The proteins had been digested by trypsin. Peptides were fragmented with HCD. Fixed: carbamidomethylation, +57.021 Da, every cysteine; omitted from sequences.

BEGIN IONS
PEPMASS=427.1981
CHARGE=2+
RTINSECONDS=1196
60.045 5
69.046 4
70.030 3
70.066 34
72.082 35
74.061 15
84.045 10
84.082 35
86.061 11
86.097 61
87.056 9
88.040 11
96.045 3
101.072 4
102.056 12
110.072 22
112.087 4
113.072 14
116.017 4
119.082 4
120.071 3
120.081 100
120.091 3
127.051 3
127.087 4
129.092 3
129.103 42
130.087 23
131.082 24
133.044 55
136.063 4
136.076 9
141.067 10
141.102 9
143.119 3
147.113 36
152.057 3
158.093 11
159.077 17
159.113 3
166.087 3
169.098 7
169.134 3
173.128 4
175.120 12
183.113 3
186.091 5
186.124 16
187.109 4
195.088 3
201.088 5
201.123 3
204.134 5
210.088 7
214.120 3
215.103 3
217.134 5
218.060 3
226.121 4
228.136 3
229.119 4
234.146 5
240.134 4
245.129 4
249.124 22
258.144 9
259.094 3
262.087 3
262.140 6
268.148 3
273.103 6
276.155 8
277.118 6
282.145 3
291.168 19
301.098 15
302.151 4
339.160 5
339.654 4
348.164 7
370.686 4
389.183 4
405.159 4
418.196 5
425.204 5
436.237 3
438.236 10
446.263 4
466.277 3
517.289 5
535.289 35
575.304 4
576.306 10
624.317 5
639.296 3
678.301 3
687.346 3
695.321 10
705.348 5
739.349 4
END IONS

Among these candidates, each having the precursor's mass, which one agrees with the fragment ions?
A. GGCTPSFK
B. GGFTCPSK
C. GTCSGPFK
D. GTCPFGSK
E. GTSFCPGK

D (GTCPFGSK).

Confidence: very high
Peaks accounted for: 120.081: F immonium, 133.044: C(cam) immonium, 129.103: y_1-H2O, 147.113: y_1, 535.289: y_5, 84.082: K-NH3 immonium, 70.066: P immonium, 131.082: a_2, 130.087: y_1-NH3, 291.168: y_3, 159.077: b_2, 301.098: b_3-H2O, 74.061: T immonium, 438.236: y_4, 141.067: b_2-H2O, 695.321: y_6, 348.164: y_6^2, 339.160: y_6-H2O^2, 234.146: y_2, 60.045: S immonium, 418.196: p-H2O^2, 302.151: internal PFG, 339.654: y_6-NH3^2, 405.159: internal CPF, 389.183: internal PFGS, 678.301: y_6-NH3, 268.148: y_5^2